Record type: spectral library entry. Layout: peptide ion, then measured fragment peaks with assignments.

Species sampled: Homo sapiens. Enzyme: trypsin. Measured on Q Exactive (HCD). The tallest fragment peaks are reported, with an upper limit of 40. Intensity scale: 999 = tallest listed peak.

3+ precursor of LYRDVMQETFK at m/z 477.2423
101.07 381 imm. Q
102.06 203 imm. E
104.05 614 imm. M
120.08 660 imm. F
129.07 168
129.10 999 y(1)-H2O+
130.09 497 y(1)-NH3+
136.08 381 imm. Y
147.11 975 y(1)+
178.05 258
201.12 131
210.03 180
213.09 153
218.15 576
241.08 181
256.17 144
274.64 205 b(4)++
294.18 243 y(2)+
310.18 513
317.22 595
351.70 475
375.70 189
395.23 235 y(3)+
473.31 543
506.26 216 y(4)-H2O+
524.27 341 y(4)+
529.33 262
548.28 424 b(4)+
551.36 214
577.29 277 y(9)++
593.85 182
609.30 175
619.36 252 a(5)+
635.30 548 y(5)-NH3+
647.35 849 b(5)+
650.30 335 y(10)-NH3++
652.33 572 y(5)+
658.82 812 y(10)++
778.39 349 b(6)+
783.37 221 y(6)+
Confidence: 0.99

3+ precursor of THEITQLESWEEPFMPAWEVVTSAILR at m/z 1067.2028
245.13 154 PF internal
316.13 42 WE internal
376.17 88 PFM internal
401.29 40 y(3)+
472.32 39 y(4)+
481.24 43 b(4)+
484.22 95 PAWE internal
559.36 93 y(5)+
578.84 36
583.29 73 PAWEV internal
660.40 161 y(6)+
671.38 261 y(12)++
710.34 63 b(6)+
736.90 87 y(13)++
742.33 41 b(12)++
759.47 211 y(7)+
790.86 64 b(13)++
823.43 115 b(7)+
858.54 188 y(8)+
858.96 140 y(15)++
859.44 75
864.39 57 b(14)++
929.92 53 b(15)++
952.47 177 b(8)+
987.58 255 y(9)+
988.60 76
1021.49 60 b(9)-H2O+
1039.51 99 b(9)+
1155.67 42
1173.66 167 y(10)+
1207.57 40 b(10)-H2O+
1225.58 64 b(10)+
1244.70 68 y(11)+
1341.75 999 y(12)+
1354.62 113 b(11)+
1472.80 90 y(13)+
1483.67 359 b(12)+
1716.92 174 y(15)+
1727.79 62 b(14)+
1858.83 150 b(15)+
Confidence: 0.99